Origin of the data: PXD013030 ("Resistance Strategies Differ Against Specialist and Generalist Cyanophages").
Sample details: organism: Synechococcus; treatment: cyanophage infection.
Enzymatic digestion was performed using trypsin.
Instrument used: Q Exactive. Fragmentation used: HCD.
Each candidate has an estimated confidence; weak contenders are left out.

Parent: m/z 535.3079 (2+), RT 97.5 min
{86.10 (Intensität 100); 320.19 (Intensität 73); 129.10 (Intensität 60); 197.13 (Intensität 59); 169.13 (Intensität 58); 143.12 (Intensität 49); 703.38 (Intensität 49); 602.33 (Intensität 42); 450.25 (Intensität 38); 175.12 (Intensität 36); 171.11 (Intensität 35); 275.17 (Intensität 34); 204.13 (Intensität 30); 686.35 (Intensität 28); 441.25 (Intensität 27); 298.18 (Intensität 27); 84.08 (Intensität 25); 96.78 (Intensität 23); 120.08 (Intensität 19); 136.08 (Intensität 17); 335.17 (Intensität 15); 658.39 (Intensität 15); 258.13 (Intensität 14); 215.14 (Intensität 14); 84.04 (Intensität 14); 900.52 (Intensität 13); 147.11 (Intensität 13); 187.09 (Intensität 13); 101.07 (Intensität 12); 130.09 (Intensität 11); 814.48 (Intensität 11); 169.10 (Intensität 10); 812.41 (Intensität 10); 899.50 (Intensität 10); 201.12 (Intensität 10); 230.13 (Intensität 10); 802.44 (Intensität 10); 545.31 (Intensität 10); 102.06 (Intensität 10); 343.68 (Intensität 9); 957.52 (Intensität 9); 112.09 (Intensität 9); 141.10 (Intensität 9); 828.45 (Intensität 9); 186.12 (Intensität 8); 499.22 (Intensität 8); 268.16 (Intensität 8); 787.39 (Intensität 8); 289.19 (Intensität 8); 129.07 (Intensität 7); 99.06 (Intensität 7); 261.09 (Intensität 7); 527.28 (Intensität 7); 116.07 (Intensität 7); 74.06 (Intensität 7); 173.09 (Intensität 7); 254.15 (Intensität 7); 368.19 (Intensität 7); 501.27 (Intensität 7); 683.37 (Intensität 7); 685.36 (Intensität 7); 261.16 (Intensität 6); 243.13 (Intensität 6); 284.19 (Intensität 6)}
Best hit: AVPVTPAVM[+57.0215]K
Probability correct: 0.75
Not ruled out: -
Peak assignments:
{86.10 (Intensität 100) (unassigned); 320.19 (Intensität 73) (unassigned); 129.10 (Intensität 60) (y1-H2O); 197.13 (Intensität 59) (unassigned); 169.13 (Intensität 58) (unassigned); 143.12 (Intensität 49) (a2); 703.38 (Intensität 49) (y6); 602.33 (Intensität 42) (y5); 450.25 (Intensität 38) (y8²⁺); 175.12 (Intensität 36) (unassigned); 171.11 (Intensität 35) (b2); 275.17 (Intensität 34) (unassigned); 204.13 (Intensität 30) (unassigned); 686.35 (Intensität 28) (y6-NH3); 441.25 (Intensität 27) (y8-H2O²⁺); 298.18 (Intensität 27) (internal PVT); 84.08 (Intensität 25) (immonium K-NH3); 96.78 (Intensität 23) (unassigned); 120.08 (Intensität 19) (unassigned); 136.08 (Intensität 17) (unassigned); 335.17 (Intensität 15) (y2); 658.39 (Intensität 15) (unassigned); 258.13 (Intensität 14) (unassigned); 215.14 (Intensität 14) (unassigned); 84.04 (Intensität 14) (unassigned); 900.52 (Intensität 13) (unassigned); 147.11 (Intensität 13) (y1); 187.09 (Intensität 13) (unassigned); 101.07 (Intensität 12) (unassigned); 130.09 (Intensität 11) (y1-NH3); 814.48 (Intensität 11) (unassigned); 169.10 (Intensität 10) (unassigned); 812.41 (Intensität 10) (unassigned); 899.50 (Intensität 10) (y8); 201.12 (Intensität 10) (unassigned); 230.13 (Intensität 10) (unassigned); 802.44 (Intensität 10) (y7); 545.31 (Intensität 10) (unassigned); 102.06 (Intensität 10) (unassigned); 343.68 (Intensität 9) (y6-NH3²⁺); 957.52 (Intensität 9) (unassigned); 112.09 (Intensität 9) (unassigned); 141.10 (Intensität 9) (unassigned); 828.45 (Intensität 9) (unassigned); 186.12 (Intensität 8) (unassigned); 499.22 (Intensität 8) (unassigned); 268.16 (Intensität 8) (b3); 787.39 (Intensität 8) (unassigned); 289.19 (Intensität 8) (unassigned); 129.07 (Intensität 7) (unassigned); 99.06 (Intensität 7) (unassigned); 261.09 (Intensität 7) (unassigned); 527.28 (Intensität 7) (unassigned); 116.07 (Intensität 7) (unassigned); 74.06 (Intensität 7) (immonium T); 173.09 (Intensität 7) (unassigned); 254.15 (Intensität 7) (unassigned); 368.19 (Intensität 7) (unassigned); 501.27 (Intensität 7) (unassigned); 683.37 (Intensität 7) (unassigned); 685.36 (Intensität 7) (unassigned); 261.16 (Intensität 6) (unassigned); 243.13 (Intensität 6) (unassigned); 284.19 (Intensität 6) (unassigned)}